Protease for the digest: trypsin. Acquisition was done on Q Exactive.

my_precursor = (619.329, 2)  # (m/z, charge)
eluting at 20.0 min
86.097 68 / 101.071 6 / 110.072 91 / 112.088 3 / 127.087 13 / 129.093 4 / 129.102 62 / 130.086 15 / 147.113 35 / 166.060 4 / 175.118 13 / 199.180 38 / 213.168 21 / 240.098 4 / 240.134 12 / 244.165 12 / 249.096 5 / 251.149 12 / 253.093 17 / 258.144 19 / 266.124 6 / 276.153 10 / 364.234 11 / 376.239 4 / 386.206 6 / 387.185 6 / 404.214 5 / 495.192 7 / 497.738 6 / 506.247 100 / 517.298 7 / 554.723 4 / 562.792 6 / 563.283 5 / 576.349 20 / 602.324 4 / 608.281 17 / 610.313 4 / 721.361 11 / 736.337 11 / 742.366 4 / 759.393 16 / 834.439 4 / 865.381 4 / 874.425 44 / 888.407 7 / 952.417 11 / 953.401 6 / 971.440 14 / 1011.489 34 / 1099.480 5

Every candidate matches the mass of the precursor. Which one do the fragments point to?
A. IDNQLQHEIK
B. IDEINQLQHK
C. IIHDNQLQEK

Choose C, IIHDNQLQEK. Ion matches (b and y): 2 for A, 2 for B and 12 for C.

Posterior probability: 99%
Identified fragments:
86.097: imm(L/I)
101.071: imm(Q)
110.072: imm(H)
129.102: y1-18
130.086: y1-17
147.113: y1
199.180: a2
251.149: internal IH
253.093: internal HD
258.144: y2-18
276.153: y2
364.234: b3
386.206: y3-18
387.185: y3-17
404.214: y3
495.192: internal HDNQ
497.738: y8-17(2+)
506.247: y8(2+)
517.298: y4
562.792: y9(2+)
721.361: b6
742.366: y6-17
759.393: y6
834.439: b7
874.425: y7
1011.489: y8